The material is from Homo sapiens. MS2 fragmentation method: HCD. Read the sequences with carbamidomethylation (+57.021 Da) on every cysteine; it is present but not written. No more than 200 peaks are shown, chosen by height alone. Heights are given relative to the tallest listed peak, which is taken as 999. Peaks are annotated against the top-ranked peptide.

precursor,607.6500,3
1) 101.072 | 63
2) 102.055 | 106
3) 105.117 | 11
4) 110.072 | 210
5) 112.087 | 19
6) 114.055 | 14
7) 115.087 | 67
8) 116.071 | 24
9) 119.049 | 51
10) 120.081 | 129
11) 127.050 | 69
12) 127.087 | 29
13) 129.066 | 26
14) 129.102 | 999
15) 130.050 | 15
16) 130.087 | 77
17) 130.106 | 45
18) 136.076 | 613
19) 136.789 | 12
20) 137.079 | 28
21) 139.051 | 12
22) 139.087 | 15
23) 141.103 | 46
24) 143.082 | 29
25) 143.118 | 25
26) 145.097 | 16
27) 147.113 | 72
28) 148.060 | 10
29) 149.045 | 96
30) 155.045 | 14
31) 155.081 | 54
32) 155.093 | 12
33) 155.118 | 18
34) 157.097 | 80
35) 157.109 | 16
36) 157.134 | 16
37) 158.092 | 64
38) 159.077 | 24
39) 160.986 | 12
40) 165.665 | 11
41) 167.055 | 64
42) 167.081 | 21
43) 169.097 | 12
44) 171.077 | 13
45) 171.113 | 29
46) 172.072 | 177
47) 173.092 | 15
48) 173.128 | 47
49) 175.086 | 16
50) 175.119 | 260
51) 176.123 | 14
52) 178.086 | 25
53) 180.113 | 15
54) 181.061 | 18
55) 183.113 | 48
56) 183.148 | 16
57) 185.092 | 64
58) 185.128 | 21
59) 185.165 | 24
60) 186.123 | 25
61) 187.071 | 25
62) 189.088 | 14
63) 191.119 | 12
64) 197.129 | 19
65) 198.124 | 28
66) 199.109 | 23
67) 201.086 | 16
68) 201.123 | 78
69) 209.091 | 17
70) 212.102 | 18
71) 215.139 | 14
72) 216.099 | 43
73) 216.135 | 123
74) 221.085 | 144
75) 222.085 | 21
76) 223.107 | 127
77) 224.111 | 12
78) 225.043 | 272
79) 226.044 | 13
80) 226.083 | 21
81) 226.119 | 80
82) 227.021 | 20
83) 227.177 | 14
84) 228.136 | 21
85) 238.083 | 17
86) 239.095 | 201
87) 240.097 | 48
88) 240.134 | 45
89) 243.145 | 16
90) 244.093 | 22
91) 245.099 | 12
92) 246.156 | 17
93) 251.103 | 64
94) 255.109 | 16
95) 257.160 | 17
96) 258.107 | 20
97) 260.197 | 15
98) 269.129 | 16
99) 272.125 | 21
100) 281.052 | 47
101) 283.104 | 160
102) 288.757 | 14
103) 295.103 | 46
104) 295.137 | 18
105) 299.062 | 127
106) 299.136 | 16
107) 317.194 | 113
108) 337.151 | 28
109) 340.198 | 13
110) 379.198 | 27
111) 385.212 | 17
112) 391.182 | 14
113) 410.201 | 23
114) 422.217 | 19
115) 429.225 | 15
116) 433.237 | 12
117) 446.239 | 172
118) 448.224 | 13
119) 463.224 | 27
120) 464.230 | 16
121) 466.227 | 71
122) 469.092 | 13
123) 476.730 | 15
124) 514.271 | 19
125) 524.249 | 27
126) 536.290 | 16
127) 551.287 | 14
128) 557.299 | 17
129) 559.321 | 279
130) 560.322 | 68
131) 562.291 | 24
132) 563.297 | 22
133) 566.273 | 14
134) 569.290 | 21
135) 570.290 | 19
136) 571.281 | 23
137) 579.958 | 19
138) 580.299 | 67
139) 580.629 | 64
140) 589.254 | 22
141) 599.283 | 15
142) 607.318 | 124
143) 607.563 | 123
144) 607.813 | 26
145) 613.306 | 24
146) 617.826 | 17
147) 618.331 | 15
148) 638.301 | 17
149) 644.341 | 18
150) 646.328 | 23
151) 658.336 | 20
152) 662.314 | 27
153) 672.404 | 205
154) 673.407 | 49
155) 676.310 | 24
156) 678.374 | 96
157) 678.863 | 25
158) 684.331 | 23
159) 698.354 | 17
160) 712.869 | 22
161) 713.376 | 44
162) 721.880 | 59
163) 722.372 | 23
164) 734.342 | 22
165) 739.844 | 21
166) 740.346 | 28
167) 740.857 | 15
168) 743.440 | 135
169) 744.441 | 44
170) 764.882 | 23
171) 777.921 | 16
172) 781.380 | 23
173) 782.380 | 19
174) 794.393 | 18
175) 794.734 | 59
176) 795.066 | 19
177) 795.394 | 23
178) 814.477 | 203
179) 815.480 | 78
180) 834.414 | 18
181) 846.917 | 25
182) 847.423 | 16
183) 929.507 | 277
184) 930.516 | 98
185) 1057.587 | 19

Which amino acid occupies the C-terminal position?
Arginine (R)

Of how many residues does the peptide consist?
Residues: 17.

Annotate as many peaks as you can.
102.055,imm E
112.087,imm R-NH3
136.076,imm Y
137.079,imm Y 13C
157.109,y1-H2O
158.092,y1-NH3
175.119,y1
176.123,y1 13C
223.107,a2
224.111,a2 13C
246.156,y2
251.103,b2
258.107,int. DAA
272.125,int. SPS
299.136,int. PSN
317.194,y3
379.198,b3
446.239,y4
448.224,b4-H2O
466.227,b4
559.321,y5
560.322,y5 13C
566.273,b11-H2O++
672.404,y6
673.407,y6 13C
678.374,y13++
713.376,y14-NH3++
721.880,y14++
743.440,y7
744.441,y7 13C
814.477,y8
815.480,y8 13C
929.507,y9
930.516,y9 13C

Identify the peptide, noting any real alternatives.
YSKSPSNKDAALLEAAR - 0.90

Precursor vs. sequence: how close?
The deviation from the calculated m/z of 607.6549 is -8.0 ppm.

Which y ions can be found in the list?
y1, y2, y3, y4, y5, y6, y7, y8, y9, y13 and y14.

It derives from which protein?
Mitochondrial disaggregase (CLPB, Q9H078), residues 127 to 143.